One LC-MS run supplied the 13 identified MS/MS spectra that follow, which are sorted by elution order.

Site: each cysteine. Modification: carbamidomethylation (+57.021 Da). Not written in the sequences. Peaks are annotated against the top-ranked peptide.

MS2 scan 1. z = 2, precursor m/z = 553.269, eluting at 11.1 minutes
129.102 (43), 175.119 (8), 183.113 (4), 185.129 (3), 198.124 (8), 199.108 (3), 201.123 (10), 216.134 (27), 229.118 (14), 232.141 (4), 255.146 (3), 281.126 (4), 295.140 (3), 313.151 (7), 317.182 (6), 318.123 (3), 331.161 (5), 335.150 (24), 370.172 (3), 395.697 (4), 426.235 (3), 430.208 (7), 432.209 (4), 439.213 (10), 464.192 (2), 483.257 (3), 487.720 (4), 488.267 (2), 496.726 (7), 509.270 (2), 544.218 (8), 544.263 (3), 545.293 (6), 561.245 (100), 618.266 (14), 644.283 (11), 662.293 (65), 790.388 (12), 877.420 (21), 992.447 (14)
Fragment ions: 175.119 is y1; 198.124 is internal SK-H2O; 199.108 is internal TP; 201.123 is a2; 216.134 is internal SK; 229.118 is b2; 281.126 is y4++; 313.151 is internal DSK-H2O; 317.182 is internal SKT; 318.123 is y2-NH3; 331.161 is internal DSK; 335.150 is y2; 395.697 is y6++; 426.235 is b4-H2O; 430.208 is y7-H2O++; 432.209 is internal DSKT; 439.213 is y7++; 464.192 is y3; 487.720 is y8-H2O++; 496.726 is y8++; 544.218 is y4-NH3; 544.263 is precursor-H2O++; 545.293 is b5; 561.245 is y4; 644.283 is y5-H2O; 662.293 is y5; 790.388 is y6; 877.420 is y7; 992.447 is y8
Best candidate: IDSKTPECR
Confidence: near certain, 99%
Formula: C44H76N14O17S; Share of listed intensity explained: 82%; Precursor neutral mass: 1104.523 Da

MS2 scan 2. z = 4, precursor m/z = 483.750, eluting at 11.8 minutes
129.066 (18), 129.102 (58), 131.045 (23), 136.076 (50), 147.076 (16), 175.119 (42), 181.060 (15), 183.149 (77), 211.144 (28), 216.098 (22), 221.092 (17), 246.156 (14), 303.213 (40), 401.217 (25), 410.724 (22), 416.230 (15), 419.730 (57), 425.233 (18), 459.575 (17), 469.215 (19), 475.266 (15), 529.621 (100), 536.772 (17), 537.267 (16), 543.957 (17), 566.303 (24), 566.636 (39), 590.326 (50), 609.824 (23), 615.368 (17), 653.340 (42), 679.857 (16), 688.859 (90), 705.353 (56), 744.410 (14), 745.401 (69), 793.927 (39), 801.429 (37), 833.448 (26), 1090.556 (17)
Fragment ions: 131.045 is b1; 175.119 is y1; 183.149 is internal PL-CO; 211.144 is internal PL; 216.098 is internal SQ; 303.213 is y2; 459.575 is y12+++; 529.621 is y14+++; 536.772 is y9-H2O++; 537.267 is y9-NH3++; 590.326 is y5; 609.824 is y10++; 653.340 is y11++; 679.857 is y12-H2O++; 688.859 is y12++; 705.353 is y6; 745.401 is y13++; 793.927 is y14++; 833.448 is y7; 1090.556 is y9
Best candidate: [Carbamyl]-SSQPLASKQEKDGTEKR
Confidence: near certain, 99%
Formula: C78H134N26O31; Share of listed intensity explained: 61%; Precursor neutral mass: 1930.971 Da

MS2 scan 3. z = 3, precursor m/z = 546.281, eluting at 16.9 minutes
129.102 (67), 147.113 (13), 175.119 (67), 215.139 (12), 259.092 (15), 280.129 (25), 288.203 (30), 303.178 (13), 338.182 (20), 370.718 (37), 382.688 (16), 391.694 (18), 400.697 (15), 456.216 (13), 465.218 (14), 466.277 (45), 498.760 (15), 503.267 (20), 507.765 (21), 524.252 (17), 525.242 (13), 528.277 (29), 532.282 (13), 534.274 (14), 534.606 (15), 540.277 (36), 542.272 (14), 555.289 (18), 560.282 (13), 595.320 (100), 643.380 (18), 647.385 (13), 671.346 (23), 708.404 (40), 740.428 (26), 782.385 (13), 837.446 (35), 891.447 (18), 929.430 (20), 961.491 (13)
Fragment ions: 175.119 is y1; 259.092 is internal EE; 338.182 is y2; 391.694 is b6-H2O++; 400.697 is b6++; 456.216 is b7-H2O++; 465.218 is b7++; 466.277 is y3; 503.267 is y11+++; 525.242 is b4-H2O; 540.277 is precursor-H2O+++; 595.320 is y4; 671.346 is b5; 708.404 is y5; 782.385 is b6-H2O; 837.446 is y6; 929.430 is b7
Best candidate: EQREKEEIEKYR
Confidence: near certain, 99%
Formula: C69H113N21O25; Share of listed intensity explained: 52%; Precursor neutral mass: 1635.821 Da

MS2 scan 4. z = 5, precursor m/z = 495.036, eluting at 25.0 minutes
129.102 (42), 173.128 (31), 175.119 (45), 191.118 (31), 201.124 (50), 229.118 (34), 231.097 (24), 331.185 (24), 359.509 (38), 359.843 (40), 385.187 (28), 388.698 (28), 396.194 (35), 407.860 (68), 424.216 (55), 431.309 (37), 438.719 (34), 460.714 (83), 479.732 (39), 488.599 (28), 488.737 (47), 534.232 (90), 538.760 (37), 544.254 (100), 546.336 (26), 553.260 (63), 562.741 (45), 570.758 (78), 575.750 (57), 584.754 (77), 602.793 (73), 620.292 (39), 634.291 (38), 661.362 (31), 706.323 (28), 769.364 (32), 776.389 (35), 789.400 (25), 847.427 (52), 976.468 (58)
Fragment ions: 173.128 is internal TV-CO; 175.119 is y1; 201.124 is internal TV; 229.118 is internal VE; 331.185 is y5++; 388.698 is y6++; 396.194 is b6++; 424.216 is y7++; 431.309 is y3; 460.714 is b7++; 479.732 is y8-H2O++; 488.737 is y8++; 534.232 is b8++; 544.254 is y9-H2O++; 546.336 is y4; 553.260 is y9++; 575.750 is b9-H2O++; 584.754 is b9++; 602.793 is y10++; 634.291 is b10++; 661.362 is y5; 776.389 is y6; 847.427 is y7; 976.468 is y8
Best candidate: GRYREEEM[Oxidation]TVVEEADDDKKR
Confidence: near certain, 99%
Formula: C100H163N31O40S; Share of listed intensity explained: 66%; Precursor neutral mass: 2470.144 Da

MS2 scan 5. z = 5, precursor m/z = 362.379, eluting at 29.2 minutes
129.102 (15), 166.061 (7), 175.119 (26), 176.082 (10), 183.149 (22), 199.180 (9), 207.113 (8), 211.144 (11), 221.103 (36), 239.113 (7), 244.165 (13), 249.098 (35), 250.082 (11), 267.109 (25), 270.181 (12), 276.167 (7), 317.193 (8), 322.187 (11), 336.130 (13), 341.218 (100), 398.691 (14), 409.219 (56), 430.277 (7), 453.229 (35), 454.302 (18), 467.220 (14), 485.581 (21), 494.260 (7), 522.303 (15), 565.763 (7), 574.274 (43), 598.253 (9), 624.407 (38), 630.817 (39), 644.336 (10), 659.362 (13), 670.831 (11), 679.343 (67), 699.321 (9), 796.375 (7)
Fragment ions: 175.119 is y1; 183.149 is internal PL-CO; 211.144 is internal PL; 239.113 is internal EH-CO; 249.098 is internal EH-H2O; 267.109 is internal EH; 322.187 is y2; 336.130 is b3-H2O; 409.219 is y3; 453.229 is y11+++; 467.220 is b12+++; 485.581 is y12+++; 494.260 is y8++; 522.303 is y4; 565.763 is y9-NH3++; 574.274 is y9++; 630.817 is y10++; 659.362 is y5; 670.831 is y11-NH3++; 679.343 is y11++; 699.321 is internal PLCGRD
Best candidate: SEHPPLCGRDHLSFR
Confidence: near certain, 99%
Formula: C77H118N26O23S; Share of listed intensity explained: 59%; Precursor neutral mass: 1806.859 Da

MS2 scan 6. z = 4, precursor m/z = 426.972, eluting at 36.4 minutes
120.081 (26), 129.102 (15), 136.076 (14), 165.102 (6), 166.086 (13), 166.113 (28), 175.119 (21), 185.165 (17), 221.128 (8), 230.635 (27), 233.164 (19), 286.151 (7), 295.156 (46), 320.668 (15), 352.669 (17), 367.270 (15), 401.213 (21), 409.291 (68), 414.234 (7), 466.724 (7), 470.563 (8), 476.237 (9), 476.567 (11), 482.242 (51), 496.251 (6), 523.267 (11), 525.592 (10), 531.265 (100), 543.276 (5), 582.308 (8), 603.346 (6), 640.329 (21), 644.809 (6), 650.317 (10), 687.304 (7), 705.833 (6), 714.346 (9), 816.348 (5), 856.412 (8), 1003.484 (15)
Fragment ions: 120.081 is immonium F; 166.113 is y2++; 175.119 is y1; 230.635 is y3++; 233.164 is a2; 286.151 is y4-H2O++; 295.156 is y4++; 352.669 is y5++; 401.213 is y9+++; 466.724 is y7++; 482.242 is y11+++; 523.267 is y8++; 531.265 is y12+++; 650.317 is y10-NH3++; 687.304 is y5-NH3; 714.346 is y11-NH3++; 816.348 is y6-NH3
Best candidate: LFQDRLVEDEERR
Confidence: near certain, 99%
Formula: C72H117N23O25; Share of listed intensity explained: 58%; Precursor neutral mass: 1703.859 Da

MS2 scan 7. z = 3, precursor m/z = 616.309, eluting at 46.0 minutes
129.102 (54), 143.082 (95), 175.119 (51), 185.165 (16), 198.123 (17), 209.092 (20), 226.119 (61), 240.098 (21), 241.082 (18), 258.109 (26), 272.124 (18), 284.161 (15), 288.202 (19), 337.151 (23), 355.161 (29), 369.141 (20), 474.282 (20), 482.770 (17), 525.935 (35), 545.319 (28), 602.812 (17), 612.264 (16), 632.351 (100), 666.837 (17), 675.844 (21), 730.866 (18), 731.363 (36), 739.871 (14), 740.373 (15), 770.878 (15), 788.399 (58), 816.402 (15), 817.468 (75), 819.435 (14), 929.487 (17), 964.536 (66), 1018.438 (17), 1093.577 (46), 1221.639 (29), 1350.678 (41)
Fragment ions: 143.082 is b2; 175.119 is y1; 198.123 is internal PQ-CO; 226.119 is internal PQ; 240.098 is internal QE-H2O; 258.109 is internal QE; 272.124 is b3; 288.202 is y2; 337.151 is internal EPQ-H2O; 355.161 is internal EPQ; 474.282 is y3; 482.770 is y8++; 525.935 is y13+++; 545.319 is y4; 602.812 is y10-NH3++; 612.264 is internal PQEQE; 632.351 is y5; 666.837 is y11-H2O++; 675.844 is y11++; 730.866 is y12-H2O++; 731.363 is y12-NH3++; 739.871 is y12++; 740.373 is y12++ isotope; 788.399 is y13++; 817.468 is y7; 964.536 is y8; 1093.577 is y9; 1221.639 is y10; 1350.678 is y11
Best candidate: AAEPQEQEFGKSAWIR
Confidence: near certain, 99%
Formula: C82H123N23O26; Share of listed intensity explained: 82%; Precursor neutral mass: 1845.905 Da

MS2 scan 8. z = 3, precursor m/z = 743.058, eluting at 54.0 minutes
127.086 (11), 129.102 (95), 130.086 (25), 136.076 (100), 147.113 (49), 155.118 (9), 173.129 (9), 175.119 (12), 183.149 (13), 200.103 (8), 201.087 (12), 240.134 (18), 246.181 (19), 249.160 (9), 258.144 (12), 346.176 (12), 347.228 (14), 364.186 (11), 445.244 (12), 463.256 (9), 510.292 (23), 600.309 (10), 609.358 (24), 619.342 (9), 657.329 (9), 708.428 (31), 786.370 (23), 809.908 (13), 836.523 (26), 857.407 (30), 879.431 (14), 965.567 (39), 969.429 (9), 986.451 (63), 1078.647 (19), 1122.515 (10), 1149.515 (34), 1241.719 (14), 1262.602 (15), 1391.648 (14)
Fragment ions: 127.086 is b3-H2O++; 129.102 is y1-H2O; 130.086 is y1-NH3; 136.076 is immonium Y; 147.113 is y1; 200.103 is internal AQ; 201.087 is internal EA; 240.134 is internal EK-H2O; 246.181 is y2; 258.144 is internal EK; 346.176 is internal VYT-H2O; 347.228 is y3; 364.186 is internal VYT; 463.256 is internal VVYT; 510.292 is y4; 600.309 is b6; 609.358 is y5; 657.329 is b7; 708.428 is y6; 786.370 is b8; 809.908 is b15++; 836.523 is y7; 857.407 is b9; 965.567 is y8; 969.429 is b10-NH3; 986.451 is b10; 1078.647 is y9; 1149.515 is b11; 1241.719 is y10; 1262.602 is b12; 1391.648 is b13
Best candidate: KAAQNSGEAEYIEKVVYTVK
Confidence: near certain, 99%
Formula: C99H159N25O33; Share of listed intensity explained: 89%; Precursor neutral mass: 2226.152 Da

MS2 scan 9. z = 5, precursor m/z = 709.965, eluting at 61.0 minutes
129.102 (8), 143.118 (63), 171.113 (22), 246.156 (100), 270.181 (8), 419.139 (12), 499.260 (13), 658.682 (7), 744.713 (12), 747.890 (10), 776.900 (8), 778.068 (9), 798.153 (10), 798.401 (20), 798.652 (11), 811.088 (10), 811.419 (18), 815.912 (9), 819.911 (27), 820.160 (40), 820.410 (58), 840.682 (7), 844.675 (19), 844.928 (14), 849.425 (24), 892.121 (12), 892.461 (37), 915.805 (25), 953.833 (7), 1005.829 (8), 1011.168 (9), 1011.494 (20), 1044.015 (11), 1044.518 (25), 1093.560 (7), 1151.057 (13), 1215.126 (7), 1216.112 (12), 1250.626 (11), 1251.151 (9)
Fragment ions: 143.118 is a2; 171.113 is b2; 246.156 is y2; 270.181 is b3; 419.139 is internal SSDE; 499.260 is y8++; 658.682 is y16+++; 778.068 is y20+++; 811.088 is y21+++; 811.419 is y21+++ isotope; 849.425 is y22+++; 892.121 is y23+++; 892.461 is y23+++ isotope; 915.805 is y24+++; 1216.112 is y21++
Best candidate: GLVSSDELAKDVTGAEALLERHQEHRTEIDAR
Confidence: very likely, 90%
Formula: C148H245N47O54; Share of listed intensity explained: 49%; Precursor neutral mass: 3544.789 Da

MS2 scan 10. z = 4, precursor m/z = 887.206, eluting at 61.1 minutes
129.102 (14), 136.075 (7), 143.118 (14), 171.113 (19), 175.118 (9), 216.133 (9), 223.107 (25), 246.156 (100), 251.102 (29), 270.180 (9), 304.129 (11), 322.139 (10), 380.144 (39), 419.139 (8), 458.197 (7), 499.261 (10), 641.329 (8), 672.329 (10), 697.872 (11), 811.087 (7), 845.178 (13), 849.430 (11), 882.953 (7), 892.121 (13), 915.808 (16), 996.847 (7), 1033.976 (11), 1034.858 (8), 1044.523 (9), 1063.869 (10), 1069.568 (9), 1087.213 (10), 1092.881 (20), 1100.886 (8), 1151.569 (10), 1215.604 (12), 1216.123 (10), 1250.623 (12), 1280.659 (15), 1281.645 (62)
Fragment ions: 143.118 is a2; 171.113 is b2; 175.118 is y1; 246.156 is y2; 270.180 is b3; 419.139 is internal SSDE; 499.261 is y8++; 811.087 is y21+++; 849.430 is y22+++; 882.953 is precursor-NH3++++; 892.121 is y23+++; 915.808 is y24+++; 1034.858 is y27+++; 1063.869 is y28+++; 1092.881 is y29+++; 1100.886 is b30+++; 1216.123 is y21++
Best candidate: GLVSSDELAKDVTGAEALLERHQEHRTEIDAR
Confidence: very likely, 90%
Formula: C148H245N47O54; Share of listed intensity explained: 44%; Precursor neutral mass: 3544.795 Da

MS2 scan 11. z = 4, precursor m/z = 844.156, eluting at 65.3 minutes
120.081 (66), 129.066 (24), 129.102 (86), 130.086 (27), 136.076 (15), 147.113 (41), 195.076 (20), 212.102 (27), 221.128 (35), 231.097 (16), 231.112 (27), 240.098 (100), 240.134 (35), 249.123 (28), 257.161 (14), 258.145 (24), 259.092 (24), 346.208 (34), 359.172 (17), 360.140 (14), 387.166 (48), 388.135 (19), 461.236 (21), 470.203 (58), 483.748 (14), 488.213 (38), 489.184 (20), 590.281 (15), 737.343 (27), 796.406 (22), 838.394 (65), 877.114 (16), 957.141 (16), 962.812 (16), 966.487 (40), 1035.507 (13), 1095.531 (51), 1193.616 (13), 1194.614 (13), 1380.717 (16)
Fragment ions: 120.081 is immonium F; 129.102 is y1-H2O; 130.086 is y1-NH3; 136.076 is immonium Y; 147.113 is y1; 212.102 is a2; 221.128 is internal FT-CO; 231.097 is internal TE; 231.112 is internal FT-H2O; 240.098 is b2; 249.123 is internal FT; 257.161 is y2-H2O; 258.145 is y2-NH3; 259.092 is internal EE; 346.208 is y3; 359.172 is a3; 360.140 is internal TEE; 387.166 is b3; 388.135 is internal EEE; 461.236 is y4; 470.203 is b4-H2O; 483.748 is y8++; 488.213 is b4; 489.184 is internal TEEE; 590.281 is y5; 737.343 is y6; 838.394 is y7; 962.812 is y24+++; 966.487 is y8; 1095.531 is y9
Best candidate: [Gln->pyro-Glu]-QQFTEEEIYKDRDSQITAIEKTFEDAQK
Confidence: very likely, 90%
Formula: C147H225N37O54; Share of listed intensity explained: 84%; Precursor neutral mass: 3372.595 Da

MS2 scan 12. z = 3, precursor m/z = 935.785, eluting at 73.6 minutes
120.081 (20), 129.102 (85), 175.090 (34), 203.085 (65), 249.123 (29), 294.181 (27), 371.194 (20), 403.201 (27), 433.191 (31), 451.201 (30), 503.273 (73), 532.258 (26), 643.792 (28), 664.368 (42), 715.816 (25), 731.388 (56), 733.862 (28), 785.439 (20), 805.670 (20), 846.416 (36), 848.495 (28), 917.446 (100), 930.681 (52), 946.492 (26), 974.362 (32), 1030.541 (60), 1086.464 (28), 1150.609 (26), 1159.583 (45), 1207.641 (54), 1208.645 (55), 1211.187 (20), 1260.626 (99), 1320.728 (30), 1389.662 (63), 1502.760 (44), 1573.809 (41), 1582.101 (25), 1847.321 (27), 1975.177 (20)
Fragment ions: 371.194 is internal LDAA; 503.273 is y4; 643.792 is b11-NH3++; 731.388 is y6; 846.416 is y7; 917.446 is y8; 974.362 is b8-NH3; 1030.541 is y9; 1086.464 is b9-H2O; 1159.583 is y10; 1260.626 is y11; 1389.662 is y12; 1502.760 is y13; 1573.809 is y14
Best candidate: QCSKQEDDIKALETELADLDAAWR
Confidence: very likely, 90%
Formula: C118H189N33O44S; Share of listed intensity explained: 45%; Precursor neutral mass: 2804.333 Da

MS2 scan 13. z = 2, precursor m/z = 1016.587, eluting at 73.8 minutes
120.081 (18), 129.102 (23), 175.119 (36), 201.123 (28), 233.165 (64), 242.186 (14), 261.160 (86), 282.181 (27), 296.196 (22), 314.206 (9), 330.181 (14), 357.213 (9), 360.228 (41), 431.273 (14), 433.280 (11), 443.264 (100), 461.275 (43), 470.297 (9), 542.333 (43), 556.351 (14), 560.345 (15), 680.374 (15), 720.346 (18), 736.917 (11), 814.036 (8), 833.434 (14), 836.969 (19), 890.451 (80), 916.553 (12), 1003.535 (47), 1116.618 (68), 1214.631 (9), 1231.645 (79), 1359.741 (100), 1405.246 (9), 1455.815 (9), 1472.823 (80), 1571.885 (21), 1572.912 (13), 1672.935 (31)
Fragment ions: 120.081 is immonium F; 175.119 is y1; 201.123 is internal VT; 233.165 is a2; 242.186 is internal IK; 261.160 is b2; 296.196 is internal LVT-H2O; 314.206 is internal LVT; 357.213 is internal IKD; 360.228 is b3; 431.273 is y3; 433.280 is a4; 443.264 is b4-H2O; 461.275 is b4; 470.297 is internal IKDL; 542.333 is b5-H2O; 560.345 is b5; 680.374 is y11++; 720.346 is y5; 833.434 is y6; 836.969 is y14++; 890.451 is y7; 916.553 is b8; 1003.535 is y8; 1116.618 is y9; 1231.645 is y10; 1359.741 is y11; 1455.815 is b13-NH3; 1472.823 is y12; 1571.885 is y13; 1672.935 is y14
Best candidate: FLVTVIKDLLGLCEQKR
Confidence: near certain, 99%
Formula: C92H158N24O25S; Share of listed intensity explained: 90%; Precursor neutral mass: 2031.159 Da

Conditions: Source organism: Homo sapiens. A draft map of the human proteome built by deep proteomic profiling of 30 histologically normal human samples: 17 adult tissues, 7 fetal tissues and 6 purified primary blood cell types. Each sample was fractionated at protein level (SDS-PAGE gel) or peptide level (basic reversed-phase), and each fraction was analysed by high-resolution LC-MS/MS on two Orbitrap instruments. The sample: clinical group: histologically normal; time: fetal; material: ovary; extract: basic reversed-phase peptide fractionation; method: basic reversed-phase fractionation, LTQ Orbitrap Elite; fraction: 06. The digesting enzyme was trypsin. The fragmentation method was HCD.